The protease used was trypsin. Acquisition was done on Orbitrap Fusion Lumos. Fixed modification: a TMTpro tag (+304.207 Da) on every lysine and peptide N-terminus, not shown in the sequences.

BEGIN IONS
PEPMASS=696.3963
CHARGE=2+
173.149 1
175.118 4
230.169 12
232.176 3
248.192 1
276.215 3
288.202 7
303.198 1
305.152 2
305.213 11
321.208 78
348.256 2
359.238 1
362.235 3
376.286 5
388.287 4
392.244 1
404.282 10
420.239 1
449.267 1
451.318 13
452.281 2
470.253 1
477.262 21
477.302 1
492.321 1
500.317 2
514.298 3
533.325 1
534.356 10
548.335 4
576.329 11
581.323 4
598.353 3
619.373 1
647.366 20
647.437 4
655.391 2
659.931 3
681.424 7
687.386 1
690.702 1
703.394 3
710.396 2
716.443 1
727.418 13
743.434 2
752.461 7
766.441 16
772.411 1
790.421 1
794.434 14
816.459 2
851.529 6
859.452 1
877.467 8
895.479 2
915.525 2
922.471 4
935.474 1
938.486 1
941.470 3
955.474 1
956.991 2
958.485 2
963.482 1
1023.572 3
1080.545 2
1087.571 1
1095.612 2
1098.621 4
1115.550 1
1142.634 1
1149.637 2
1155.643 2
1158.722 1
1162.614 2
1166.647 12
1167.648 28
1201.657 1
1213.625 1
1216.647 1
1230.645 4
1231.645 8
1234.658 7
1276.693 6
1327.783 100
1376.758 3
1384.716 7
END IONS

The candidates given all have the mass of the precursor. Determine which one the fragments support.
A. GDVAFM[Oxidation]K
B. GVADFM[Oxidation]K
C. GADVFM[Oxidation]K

Candidate A, GDVAFM[Oxidation]K.

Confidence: 0.99
Fragment annotation: 477.262 is b2, 647.366 is b4, 766.441 is a5, 794.434 is b5, 451.318 is y1, 576.329 is b3, 305.213 is whole tag, 534.356 is y2-CH4SO, 877.467 is b6-CH4SO, 681.424 is y3-CH4SO, 752.461 is y4-CH4SO, 851.529 is y5-CH4SO, 548.335 is a3, 581.323 is y2-NH3, 362.235 is b1, 941.470 is b6, 598.353 is y2, 816.459 is y4, 915.525 is y5, 449.267 is a2, 619.373 is a4, 687.386 is precursor-H2O++